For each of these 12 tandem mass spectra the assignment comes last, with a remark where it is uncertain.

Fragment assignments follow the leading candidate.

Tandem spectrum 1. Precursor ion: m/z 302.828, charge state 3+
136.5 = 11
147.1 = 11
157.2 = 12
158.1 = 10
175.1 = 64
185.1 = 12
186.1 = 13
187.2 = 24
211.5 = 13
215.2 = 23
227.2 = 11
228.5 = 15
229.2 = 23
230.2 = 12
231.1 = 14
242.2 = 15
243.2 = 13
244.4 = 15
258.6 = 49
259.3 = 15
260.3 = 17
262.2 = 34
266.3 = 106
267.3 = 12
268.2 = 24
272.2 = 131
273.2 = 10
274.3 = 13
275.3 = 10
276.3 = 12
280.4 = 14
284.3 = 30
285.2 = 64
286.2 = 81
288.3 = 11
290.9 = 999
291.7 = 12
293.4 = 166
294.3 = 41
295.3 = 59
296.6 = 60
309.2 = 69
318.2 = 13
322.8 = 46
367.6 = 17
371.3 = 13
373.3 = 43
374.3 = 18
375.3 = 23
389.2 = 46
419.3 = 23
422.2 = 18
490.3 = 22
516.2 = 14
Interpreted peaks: y1+ = 175.1, y2+ = 262.2, y3+ = 375.3, b3+ = 272.2
Hits:
#1 EAAPYLSR, probability 60%

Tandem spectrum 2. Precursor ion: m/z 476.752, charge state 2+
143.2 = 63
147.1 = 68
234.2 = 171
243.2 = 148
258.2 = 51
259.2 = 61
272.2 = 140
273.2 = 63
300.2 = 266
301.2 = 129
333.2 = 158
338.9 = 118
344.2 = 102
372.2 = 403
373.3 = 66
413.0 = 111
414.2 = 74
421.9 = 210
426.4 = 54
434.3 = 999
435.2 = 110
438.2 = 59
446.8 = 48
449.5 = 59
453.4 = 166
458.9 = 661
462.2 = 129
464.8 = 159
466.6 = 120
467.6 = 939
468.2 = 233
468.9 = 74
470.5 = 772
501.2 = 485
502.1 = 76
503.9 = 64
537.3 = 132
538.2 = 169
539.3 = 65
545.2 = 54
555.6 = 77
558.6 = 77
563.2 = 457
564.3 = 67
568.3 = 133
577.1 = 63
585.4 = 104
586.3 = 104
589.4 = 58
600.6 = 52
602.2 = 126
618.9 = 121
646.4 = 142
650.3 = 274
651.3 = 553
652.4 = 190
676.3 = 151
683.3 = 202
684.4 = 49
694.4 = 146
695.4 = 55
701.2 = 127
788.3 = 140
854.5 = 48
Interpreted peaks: y1+ = 147.1, y2+ = 234.2, y3+ = 333.2, y4+ = 434.3, y5+ = 563.2, y6+ = 676.3, y6++ = 338.9, y5-H2O+ = 545.2, b2-H2O+ = 259.2, b3-H2O+ = 372.2, b4-H2O+ = 501.2, b5-H2O+ = 602.2, b7-H2O+ = 788.3, prec-H2O++ = 467.6, b3-H2O+ 13C = 373.3, y4+ 13C = 435.2, b4-H2O+ 13C = 502.1, y5+ 13C = 564.3
Hits:
#1 EFLETVSK, probability 98%

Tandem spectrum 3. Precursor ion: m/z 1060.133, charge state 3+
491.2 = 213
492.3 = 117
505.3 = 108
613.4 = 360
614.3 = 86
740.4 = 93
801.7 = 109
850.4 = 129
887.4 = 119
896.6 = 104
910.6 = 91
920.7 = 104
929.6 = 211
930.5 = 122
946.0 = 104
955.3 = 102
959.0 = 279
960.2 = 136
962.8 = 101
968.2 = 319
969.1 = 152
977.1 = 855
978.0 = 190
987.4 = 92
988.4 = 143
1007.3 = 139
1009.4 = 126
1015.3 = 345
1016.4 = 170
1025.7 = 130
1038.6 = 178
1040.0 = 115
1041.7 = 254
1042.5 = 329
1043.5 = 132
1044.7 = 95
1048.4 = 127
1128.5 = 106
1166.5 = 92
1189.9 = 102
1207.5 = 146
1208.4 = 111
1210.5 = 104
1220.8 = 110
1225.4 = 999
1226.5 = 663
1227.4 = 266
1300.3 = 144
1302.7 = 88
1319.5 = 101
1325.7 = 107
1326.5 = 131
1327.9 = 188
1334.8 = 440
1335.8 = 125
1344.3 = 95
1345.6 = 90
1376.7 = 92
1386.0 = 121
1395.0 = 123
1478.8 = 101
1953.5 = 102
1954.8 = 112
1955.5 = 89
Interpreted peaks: nothing assigned
Hits: no peptide assigned

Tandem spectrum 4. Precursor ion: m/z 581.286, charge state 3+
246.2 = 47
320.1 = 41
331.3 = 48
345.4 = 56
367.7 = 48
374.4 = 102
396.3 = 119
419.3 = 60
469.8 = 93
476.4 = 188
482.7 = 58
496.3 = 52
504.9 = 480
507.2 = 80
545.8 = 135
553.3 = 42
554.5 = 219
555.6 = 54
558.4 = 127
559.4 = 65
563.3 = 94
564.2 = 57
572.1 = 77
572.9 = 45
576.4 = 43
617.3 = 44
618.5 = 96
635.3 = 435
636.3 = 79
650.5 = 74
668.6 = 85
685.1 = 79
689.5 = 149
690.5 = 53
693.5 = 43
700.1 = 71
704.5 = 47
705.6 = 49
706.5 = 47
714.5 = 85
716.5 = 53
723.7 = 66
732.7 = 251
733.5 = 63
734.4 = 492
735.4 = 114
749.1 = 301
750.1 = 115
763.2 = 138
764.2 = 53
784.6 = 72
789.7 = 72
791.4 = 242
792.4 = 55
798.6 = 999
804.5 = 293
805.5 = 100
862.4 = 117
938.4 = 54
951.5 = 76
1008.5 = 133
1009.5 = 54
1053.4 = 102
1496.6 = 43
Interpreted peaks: nothing assigned
Hits: unknown

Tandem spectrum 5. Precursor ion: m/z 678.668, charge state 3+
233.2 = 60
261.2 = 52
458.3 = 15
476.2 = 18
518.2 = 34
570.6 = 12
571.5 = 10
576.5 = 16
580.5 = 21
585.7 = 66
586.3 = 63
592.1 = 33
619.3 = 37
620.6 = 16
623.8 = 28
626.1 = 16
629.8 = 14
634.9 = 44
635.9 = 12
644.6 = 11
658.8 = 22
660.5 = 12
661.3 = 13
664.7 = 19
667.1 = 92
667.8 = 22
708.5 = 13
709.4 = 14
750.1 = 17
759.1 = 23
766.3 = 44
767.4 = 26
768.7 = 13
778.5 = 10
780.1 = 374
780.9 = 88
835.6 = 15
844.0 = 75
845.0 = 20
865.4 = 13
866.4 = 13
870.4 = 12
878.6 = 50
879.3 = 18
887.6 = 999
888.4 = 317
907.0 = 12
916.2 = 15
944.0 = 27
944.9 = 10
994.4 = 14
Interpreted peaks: nothing assigned
Hits: unidentified

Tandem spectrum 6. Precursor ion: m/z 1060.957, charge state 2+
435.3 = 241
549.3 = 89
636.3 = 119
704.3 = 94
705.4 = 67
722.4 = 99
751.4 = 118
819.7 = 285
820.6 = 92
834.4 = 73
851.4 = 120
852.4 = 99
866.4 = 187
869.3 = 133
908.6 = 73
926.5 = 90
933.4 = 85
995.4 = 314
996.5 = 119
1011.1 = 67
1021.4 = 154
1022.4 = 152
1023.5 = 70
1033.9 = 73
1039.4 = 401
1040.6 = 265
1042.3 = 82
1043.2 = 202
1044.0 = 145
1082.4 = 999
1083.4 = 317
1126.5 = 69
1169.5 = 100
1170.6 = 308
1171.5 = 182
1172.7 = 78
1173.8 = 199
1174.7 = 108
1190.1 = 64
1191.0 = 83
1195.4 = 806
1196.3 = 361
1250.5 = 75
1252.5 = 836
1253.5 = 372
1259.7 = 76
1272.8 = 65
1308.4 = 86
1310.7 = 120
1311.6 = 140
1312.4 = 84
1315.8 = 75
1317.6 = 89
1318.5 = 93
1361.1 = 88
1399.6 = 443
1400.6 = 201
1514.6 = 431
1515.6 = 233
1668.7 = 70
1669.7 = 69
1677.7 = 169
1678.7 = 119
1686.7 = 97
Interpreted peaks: nothing assigned
Hits: no confident match

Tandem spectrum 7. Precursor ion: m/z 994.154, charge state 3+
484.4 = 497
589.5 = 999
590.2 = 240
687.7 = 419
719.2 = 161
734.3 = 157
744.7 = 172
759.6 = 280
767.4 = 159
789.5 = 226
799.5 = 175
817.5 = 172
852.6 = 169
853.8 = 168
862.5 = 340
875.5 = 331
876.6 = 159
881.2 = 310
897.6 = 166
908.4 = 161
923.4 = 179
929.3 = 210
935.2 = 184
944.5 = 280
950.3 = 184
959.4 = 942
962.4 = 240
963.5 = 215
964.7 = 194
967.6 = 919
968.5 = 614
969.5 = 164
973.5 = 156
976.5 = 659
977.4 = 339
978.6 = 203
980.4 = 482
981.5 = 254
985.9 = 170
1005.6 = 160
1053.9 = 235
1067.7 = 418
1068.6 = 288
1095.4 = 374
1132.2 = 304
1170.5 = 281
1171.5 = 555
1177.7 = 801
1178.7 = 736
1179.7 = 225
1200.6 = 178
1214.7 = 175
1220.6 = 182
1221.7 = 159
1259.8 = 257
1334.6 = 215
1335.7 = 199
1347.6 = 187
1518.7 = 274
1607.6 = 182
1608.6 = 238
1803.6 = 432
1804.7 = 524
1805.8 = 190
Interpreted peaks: nothing assigned
Hits: no reliable match

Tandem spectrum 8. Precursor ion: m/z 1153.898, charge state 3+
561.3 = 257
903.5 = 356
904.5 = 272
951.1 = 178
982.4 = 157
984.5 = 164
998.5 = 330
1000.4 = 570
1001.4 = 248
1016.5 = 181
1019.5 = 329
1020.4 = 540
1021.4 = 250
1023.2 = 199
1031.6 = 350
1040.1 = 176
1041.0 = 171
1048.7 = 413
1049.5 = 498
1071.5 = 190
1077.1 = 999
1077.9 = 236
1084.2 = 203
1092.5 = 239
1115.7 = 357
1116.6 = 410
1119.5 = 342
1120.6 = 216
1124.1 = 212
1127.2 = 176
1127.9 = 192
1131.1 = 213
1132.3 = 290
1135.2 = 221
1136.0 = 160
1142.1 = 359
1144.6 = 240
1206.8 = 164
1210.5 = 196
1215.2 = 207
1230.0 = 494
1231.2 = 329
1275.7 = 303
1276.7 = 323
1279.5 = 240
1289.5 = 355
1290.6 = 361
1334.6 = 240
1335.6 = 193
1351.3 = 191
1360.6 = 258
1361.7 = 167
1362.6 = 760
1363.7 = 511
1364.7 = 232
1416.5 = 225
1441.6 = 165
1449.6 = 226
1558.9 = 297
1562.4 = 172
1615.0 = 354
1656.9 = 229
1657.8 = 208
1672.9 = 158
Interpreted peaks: nothing assigned
Hits: no peptide assigned

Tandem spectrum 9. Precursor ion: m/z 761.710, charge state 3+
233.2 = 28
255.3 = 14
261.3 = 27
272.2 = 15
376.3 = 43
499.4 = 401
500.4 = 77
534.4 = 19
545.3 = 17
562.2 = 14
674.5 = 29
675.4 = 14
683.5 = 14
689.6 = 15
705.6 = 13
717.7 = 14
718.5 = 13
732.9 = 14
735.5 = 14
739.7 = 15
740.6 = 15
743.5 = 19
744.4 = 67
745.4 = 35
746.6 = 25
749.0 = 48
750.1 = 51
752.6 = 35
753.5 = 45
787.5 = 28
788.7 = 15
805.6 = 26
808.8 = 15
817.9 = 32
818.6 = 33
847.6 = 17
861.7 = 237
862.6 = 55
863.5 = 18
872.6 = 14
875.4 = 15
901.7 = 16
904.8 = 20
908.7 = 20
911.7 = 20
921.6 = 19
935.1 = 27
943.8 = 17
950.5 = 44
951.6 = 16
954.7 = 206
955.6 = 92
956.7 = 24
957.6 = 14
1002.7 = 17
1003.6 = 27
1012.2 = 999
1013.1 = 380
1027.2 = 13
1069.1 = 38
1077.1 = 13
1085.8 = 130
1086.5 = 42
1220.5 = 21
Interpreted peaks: y13++ = 753.5, y14++ = 817.9, y15++ = 861.7, y16++ = 954.7, y17++ = 1012.2, y18++ = 1085.8, b2+ = 261.3, b3+ = 376.3, b18++ = 1069.1, y13-H2O++ = 744.4, a2+ = 233.2
Hits:
#1 LFDWSEEYVIENISADKPK, probability 90%

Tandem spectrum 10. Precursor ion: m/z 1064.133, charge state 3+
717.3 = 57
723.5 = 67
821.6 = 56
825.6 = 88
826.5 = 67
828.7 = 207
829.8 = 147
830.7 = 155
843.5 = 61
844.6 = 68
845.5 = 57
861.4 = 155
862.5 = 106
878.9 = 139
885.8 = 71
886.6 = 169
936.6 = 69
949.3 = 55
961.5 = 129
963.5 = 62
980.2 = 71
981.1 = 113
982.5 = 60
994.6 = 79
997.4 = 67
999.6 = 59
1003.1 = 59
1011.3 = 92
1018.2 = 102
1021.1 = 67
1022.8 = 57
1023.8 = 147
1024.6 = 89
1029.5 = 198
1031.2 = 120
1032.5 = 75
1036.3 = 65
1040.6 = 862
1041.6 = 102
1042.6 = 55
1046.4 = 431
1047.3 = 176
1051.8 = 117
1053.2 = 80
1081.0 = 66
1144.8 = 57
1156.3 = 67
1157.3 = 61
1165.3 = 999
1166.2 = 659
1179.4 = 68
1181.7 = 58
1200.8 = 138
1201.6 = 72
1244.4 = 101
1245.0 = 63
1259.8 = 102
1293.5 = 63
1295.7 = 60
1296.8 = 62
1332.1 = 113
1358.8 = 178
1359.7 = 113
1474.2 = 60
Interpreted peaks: nothing assigned
Hits: not identified

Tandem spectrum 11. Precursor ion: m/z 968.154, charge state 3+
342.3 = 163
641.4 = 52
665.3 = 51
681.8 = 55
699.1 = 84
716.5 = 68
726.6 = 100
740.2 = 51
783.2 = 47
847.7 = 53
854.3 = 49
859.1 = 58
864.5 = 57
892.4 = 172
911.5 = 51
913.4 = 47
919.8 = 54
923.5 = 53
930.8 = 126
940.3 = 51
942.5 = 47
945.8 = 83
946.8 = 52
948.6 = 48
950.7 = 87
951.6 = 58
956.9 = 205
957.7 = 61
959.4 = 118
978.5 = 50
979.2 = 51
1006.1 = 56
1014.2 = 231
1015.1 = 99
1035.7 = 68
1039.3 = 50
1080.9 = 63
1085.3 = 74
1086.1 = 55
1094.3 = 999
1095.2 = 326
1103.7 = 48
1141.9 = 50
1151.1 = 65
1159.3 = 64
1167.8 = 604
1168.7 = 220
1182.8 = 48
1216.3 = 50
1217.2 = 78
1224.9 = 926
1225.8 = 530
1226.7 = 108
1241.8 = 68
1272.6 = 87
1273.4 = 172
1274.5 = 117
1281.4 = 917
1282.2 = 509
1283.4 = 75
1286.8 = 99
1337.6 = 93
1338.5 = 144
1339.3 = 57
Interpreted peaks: nothing assigned
Hits: no confident match

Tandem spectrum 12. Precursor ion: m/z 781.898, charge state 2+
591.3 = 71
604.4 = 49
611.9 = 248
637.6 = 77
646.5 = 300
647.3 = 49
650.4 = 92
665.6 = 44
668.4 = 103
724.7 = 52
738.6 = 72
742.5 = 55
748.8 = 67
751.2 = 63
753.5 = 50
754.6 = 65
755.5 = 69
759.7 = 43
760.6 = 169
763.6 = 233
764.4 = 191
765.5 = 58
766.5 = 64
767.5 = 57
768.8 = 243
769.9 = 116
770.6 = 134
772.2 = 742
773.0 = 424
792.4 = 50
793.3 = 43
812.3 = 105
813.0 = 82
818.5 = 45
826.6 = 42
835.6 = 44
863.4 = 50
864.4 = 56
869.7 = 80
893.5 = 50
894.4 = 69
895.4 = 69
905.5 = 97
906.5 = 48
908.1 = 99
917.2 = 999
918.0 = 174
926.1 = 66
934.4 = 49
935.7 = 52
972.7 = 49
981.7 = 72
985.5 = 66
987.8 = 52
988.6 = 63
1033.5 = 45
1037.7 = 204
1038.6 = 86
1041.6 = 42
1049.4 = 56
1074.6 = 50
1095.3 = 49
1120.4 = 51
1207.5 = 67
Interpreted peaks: nothing assigned
Hits: no peptide assigned

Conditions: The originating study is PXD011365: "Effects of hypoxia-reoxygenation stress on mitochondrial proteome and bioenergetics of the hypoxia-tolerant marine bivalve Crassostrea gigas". The sample was taken from Magallana gigas. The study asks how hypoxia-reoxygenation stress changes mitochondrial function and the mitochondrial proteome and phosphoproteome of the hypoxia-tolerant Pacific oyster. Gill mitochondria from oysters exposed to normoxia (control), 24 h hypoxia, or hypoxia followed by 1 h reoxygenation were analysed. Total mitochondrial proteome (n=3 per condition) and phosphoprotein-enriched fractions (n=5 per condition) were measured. Digested with trypsin. Fragment masses are of low resolution, good to about 0.5 m/z.